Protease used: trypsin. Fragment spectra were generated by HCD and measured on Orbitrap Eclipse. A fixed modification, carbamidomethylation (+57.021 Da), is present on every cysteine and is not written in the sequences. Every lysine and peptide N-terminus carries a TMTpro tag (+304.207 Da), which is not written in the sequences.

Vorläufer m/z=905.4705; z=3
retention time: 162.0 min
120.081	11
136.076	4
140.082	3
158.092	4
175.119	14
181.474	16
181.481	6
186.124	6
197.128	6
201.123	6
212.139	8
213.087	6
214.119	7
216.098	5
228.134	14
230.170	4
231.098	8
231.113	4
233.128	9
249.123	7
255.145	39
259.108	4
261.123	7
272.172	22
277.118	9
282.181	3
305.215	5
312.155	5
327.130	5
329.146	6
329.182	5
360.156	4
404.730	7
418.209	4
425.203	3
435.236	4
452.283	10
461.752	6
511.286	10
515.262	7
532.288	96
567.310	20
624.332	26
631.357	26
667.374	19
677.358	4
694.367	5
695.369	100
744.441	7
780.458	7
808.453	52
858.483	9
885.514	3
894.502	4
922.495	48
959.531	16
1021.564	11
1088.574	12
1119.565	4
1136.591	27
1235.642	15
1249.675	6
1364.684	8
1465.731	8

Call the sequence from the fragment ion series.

Converting the precursor at m/z 905.4705 (3+) to neutral mass gives 2713.390 Da.

y series, C-terminal residue first, counted from water plus a proton (19.018):
y1 175.119: +156.101 = R
y2 272.172: +97.053 = P
y3 435.236: +163.064 = Y
y4 532.288: +97.052 = P
y5 631.357: +99.069 = V
y6 744.441: +113.084 = L/I
y7 858.483: +114.042 = N
y8 959.531: +101.048 = T
y9 1088.574: +129.043 = a gap consistent with E
y10 1235.642: +147.068 = F
y11 1364.684: +129.042 = E
y12 1465.731: +101.047 = T
Between the last y ion and the whole peptide (MH+): 1248.67 = a gap (residues unknown)

b ions read from the N-terminal end; the starting point is a proton (1.007):
b1 452.283: +451.276 = F with the terminal +304.21
b2 567.310: +115.027 = D
b3 624.332: +57.022 = G
b4 695.369: +71.037 = A
b5 808.453: +113.084 = L/I
b6 922.495: +114.042 = N
b7 1021.564: +99.069 = V
b8 1136.591: +115.027 = D
b9 1249.675: +113.084 = L/I

What the steps support is FDGALNVDLTEF[129.043]TNLVPYPR; they leave the rest open. Leu and Ile weigh the same, so both are written L.

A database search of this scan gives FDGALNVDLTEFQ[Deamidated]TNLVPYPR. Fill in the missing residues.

- Q[Deamidated]: calculated 129.043, observed 129.043
The whole peptide comes to 2713.392 Da, against 2713.390 measured.

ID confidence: firm
Labelled peaks: 175.119 -> y(1) | 272.172 -> y(2) | 435.236 -> y(3) | 532.288 -> y(4) | 631.357 -> y(5) | 744.441 -> y(6) | 858.483 -> y(7) | 959.531 -> y(8) | 1088.574 -> y(9) | 1235.642 -> y(10) | 1364.684 -> y(11) | 1465.731 -> y(12) | 452.283 -> b(1) | 567.310 -> b(2) | 624.332 -> b(3) | 695.369 -> b(4) | 808.453 -> b(5) | 922.495 -> b(6) | 1021.564 -> b(7) | 1136.591 -> b(8) | 1249.675 -> b(9) | 158.092 -> y(1)-NH3 | 255.145 -> y(2)-NH3 | 418.209 -> y(3)-NH3 | 515.262 -> y(4)-NH3 | 677.358 -> b(4)-H2O | 1119.565 -> b(8)-NH3 | 667.374 -> a(4) | 780.458 -> a(5) | 894.502 -> a(6) | 186.124 -> internal NV-CO | 197.128 -> internal VP | 213.087 -> internal TE-H2O | 214.119 -> internal NV | 216.098 -> internal TN | 228.134 -> internal LN | 231.098 -> internal TE | 233.128 -> internal PY-CO | 249.123 -> internal EF-CO | 259.108 -> internal EF-H2O | 261.123 -> internal PY | 277.118 -> internal EF | 329.146 -> internal NVD | 329.182 -> internal TNL | 120.081 -> F immonium | 136.076 -> Y immonium | 305.215 -> whole tag